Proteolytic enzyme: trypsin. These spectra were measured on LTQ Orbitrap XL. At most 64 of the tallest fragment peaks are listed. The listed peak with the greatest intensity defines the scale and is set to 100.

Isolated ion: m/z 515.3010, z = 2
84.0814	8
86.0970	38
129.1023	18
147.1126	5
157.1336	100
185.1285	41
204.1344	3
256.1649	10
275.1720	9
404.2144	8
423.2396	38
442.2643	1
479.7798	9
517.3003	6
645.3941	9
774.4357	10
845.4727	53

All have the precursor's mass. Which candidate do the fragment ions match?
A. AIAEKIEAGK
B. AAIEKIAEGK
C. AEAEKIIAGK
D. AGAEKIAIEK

A (AIAEKIEAGK). Ion types: b and y; matched: 12 for A, 8 for B, 4 for C and 2 for D.

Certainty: very high, 99%
Fragment assignments: 84.08 [K-NH3 immonium] | 86.10 [L/I immonium] | 129.10 [y(1)-H2O] | 147.11 [y(1)] | 157.13 [a(2)] | 185.13 [b(2)] | 204.13 [y(2)] | 256.16 [b(3)] | 275.17 [y(3)] | 404.21 [y(4)] | 423.24 [y(8)^2] | 442.26 [int. IAEK] | 479.78 [y(9)^2] | 517.30 [y(5)] | 645.39 [y(6)] | 774.44 [y(7)] | 845.47 [y(8)]